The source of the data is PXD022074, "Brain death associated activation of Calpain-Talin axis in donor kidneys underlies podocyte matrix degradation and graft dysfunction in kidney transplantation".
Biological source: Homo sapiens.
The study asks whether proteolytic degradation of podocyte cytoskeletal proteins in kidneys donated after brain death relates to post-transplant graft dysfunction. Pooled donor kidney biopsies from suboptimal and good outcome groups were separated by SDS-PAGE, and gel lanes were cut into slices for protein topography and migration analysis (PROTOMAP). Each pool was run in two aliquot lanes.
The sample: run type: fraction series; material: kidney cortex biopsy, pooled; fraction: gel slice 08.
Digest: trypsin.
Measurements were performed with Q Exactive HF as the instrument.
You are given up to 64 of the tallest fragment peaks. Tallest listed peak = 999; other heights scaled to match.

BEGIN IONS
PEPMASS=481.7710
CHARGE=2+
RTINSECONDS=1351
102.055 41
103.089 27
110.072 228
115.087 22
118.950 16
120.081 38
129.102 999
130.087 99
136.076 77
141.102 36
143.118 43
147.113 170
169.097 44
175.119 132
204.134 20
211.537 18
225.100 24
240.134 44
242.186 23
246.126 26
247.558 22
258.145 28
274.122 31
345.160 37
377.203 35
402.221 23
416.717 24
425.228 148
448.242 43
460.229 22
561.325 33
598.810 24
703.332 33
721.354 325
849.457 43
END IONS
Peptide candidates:
#1 IKC[Carbamidomethyl]LATEK - 99%
Modifications: carbamidomethylation on C3 | Calculated monoisotopic mass: 961.5267 Da | Mass error: +0.8 ppm | Intensity explained: 69% | Backbone bonds with an ion: 6 of 7 | From protein: Ubiquitin carboxyl-terminal hydrolase 5 (USP5, P45974) | Species: Homo sapiens | Order not shown by the fragments: T6-E7
Fragment annotation: 102.06 is Imm-E, 129.10 is y1-H2O, 130.09 is y1-NH3, 147.11 is y1, 242.19 is b2, 258.15 is y2-H2O, 345.16 is C[Carbamidomethyl]LA internal, 377.20 is y3, 402.22 is b3, 416.72 is y7-NH3^2, 425.23 is y7^2, 448.24 is y4, 561.33 is y5, 721.35 is y6, 849.46 is y7